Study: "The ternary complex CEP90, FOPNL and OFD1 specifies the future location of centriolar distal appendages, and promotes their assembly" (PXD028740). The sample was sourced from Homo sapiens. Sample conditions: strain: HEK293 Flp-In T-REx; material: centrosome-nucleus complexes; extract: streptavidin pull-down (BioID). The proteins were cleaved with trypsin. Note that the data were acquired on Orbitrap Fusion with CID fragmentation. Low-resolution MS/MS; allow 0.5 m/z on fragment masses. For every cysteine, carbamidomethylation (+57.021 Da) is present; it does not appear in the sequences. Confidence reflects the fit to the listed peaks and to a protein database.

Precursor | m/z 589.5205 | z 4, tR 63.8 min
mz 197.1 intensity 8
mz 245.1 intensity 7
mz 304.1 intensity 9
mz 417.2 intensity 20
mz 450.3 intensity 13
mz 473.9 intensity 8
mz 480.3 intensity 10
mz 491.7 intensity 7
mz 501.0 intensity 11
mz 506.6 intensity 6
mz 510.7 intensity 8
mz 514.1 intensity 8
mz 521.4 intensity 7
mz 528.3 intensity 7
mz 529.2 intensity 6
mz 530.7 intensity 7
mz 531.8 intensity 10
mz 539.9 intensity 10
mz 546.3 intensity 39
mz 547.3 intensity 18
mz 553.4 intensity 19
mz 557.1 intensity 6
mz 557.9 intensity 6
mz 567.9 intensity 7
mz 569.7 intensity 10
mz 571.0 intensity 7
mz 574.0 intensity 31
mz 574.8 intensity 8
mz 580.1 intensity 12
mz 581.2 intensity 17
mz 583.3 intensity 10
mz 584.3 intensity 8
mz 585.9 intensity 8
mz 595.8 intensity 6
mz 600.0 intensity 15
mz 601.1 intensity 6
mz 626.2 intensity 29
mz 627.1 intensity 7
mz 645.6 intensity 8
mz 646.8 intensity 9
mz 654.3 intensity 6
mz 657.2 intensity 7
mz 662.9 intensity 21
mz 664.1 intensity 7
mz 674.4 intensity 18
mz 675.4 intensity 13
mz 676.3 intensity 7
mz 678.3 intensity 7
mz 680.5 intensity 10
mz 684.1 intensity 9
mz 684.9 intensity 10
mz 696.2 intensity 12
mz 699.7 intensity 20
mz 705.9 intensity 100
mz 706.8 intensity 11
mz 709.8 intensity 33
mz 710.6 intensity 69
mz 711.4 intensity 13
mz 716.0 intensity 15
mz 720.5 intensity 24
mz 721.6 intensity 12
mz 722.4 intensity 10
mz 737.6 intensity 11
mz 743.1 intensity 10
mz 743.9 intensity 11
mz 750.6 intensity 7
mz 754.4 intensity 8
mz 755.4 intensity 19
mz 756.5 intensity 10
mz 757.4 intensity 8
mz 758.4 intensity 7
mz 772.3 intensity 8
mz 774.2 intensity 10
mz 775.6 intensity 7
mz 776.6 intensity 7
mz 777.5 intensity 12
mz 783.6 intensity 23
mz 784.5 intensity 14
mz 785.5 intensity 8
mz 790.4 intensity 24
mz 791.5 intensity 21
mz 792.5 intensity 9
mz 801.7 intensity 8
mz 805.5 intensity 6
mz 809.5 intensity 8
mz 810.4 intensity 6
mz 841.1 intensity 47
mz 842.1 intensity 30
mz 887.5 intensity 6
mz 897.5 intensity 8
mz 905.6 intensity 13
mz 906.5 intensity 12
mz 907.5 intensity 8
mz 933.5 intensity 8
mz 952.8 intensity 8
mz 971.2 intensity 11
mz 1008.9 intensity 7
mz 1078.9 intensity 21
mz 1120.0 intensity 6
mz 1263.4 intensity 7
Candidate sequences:
1. GALPDKGDLMHDPAM[+15.9949]DEELER 98%
Intensity explained: 26%
Bonds covered: 12 of 20
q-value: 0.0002
Taxon: Homo sapiens
Order not fixed by the main ion series: G1-A2, L3-P4, D5-K6, G7-D8, L9-D12, E20-R21
What each peak is:
304.1: y2
417.2: y3
546.3: y4
790.4: y6
553.4: y9++
887.5: y15++
1008.9: y17++
743.1: y19+++
754.4: b8
626.2: b12++
674.4: b13++
709.8: b14++
783.6: b15++
841.1: b16++
905.6: b17++
684.9: b19+++
528.3: y4-H2O
772.3: y6-H2O
547.3: y4 isotope